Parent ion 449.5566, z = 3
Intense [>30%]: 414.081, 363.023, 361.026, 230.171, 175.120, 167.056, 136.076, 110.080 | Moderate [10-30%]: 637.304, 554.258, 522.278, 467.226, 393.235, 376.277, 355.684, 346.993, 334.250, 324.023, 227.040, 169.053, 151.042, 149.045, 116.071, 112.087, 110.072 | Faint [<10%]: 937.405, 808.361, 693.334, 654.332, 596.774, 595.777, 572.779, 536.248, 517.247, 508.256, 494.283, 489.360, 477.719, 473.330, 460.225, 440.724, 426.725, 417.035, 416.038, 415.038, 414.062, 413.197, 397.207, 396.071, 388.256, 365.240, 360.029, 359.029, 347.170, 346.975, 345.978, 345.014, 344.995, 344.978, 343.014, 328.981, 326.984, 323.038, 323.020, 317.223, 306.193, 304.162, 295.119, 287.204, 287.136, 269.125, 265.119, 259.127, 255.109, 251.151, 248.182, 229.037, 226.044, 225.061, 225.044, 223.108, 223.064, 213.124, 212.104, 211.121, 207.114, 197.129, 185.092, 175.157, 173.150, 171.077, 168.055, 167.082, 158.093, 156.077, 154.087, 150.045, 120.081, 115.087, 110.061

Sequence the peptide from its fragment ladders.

The neutral mass of the precursor (m/z 449.5566, 3+) is 1345.648 Da.

y ladder, read from the C-terminal end, beginning with water plus a proton (19.018):
y1 175.120: +156.102 = R
y2 304.162: +129.042 = E
y3 467.226: +163.064 = Y
y4 554.258: +87.032 = S
From the last y ion to the whole peptide (MH+): 792.40 = an unresolved gap

Beginning at a proton (1.007), read the b ions from the N-terminus:
b1 393.235: +392.228 = Y with the terminal +229.16
b2 522.278: +129.043 = tentatively E
b3 637.304: +115.026 = tentatively D

From b 637.304, y 554.258 and the neutral mass: 156.10 = R

Together the steps give [TMT6plex]-Y{129.043}{115.026}RSYER, with each open stretch written as its mass.

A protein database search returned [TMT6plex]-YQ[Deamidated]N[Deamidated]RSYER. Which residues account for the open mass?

- Q[Deamidated]: calculated 129.043, observed 129.043
- N[Deamidated]: calculated 115.027, observed 115.026
Calculated mass 1345.647 Da; observed 1345.648 Da.

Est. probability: 0.99
Peak labels: R-NH3 immonium 112.09, Y immonium 136.08, y1-NH3 158.09, y1 175.12, intact tag 230.17, y2-NH3 287.14, y2 304.16, y5-NH3^2+ 347.17, y5^2+ 355.68, a1 365.24, b1 393.24, b4^2+ 397.21, y6^2+ 413.20, b5^2+ 440.72, y3 467.23, y7^2+ 477.72, a2 494.28, b2 522.28, y4-H2O 536.25, y4 554.26, b3 637.30, y5-NH3 693.33, y6-NH3 808.36, y7-NH3 937.41